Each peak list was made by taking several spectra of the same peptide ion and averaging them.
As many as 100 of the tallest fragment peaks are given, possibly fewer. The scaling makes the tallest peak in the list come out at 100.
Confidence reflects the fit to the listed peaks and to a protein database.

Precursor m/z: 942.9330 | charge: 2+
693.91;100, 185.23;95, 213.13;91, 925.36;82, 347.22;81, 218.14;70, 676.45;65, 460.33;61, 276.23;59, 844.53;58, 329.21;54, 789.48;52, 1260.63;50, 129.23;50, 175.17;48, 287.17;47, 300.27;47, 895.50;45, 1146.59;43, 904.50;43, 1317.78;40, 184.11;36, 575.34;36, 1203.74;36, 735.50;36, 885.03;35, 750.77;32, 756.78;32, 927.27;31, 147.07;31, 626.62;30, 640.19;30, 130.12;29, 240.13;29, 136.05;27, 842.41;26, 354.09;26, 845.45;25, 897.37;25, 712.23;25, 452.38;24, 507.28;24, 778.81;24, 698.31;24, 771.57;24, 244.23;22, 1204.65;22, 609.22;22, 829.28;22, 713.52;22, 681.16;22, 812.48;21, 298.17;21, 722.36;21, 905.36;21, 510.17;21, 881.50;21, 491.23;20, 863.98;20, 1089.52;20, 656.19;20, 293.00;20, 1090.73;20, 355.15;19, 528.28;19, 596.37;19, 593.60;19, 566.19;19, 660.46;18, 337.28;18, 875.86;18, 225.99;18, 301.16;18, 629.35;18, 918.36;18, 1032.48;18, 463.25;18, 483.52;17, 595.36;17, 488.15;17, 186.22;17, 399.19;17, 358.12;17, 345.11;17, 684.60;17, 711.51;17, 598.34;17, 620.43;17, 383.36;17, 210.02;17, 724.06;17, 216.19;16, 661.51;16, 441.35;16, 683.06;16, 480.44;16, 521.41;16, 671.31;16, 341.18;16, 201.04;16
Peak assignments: y1 +K 147.07 | y2 +A 218.14 | y3 +E 347.22 | y4 +L 460.33 | y5 +D 575.34 | y6 +T 676.45 | y7 +L 789.48 | y8 +D 904.50 | y9 +Q 1032.48 | y10 +G 1089.52 | y11 +G 1146.59 | y12 +G 1203.74 | y13 +G 1260.63 | y14 +G 1317.78 | b2 +IV 213.13 | y1-H2O 129.23 | b4-H3PO4 383.36 | b4-H2O 463.25 | b9-H3PO4 698.31 | a2 185.23 | y8 isotope 905.36 | y12 isotope 1204.65
Possible sequences:
* IVS[+79.9663]TSGGGGGQDLTDLEAK (confidence 40%)
* IVST[+79.9663]SGGGGGQDLTDLEAK (confidence 35%)
* IVSTS[+79.9663]GGGGGQDLTDLEAK (confidence 20%)
The peaks do not settle the modification site.

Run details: This one is from Zea mays. Note that fragmentation was by HCD. Fragment m/z values are accurate only to about 0.5.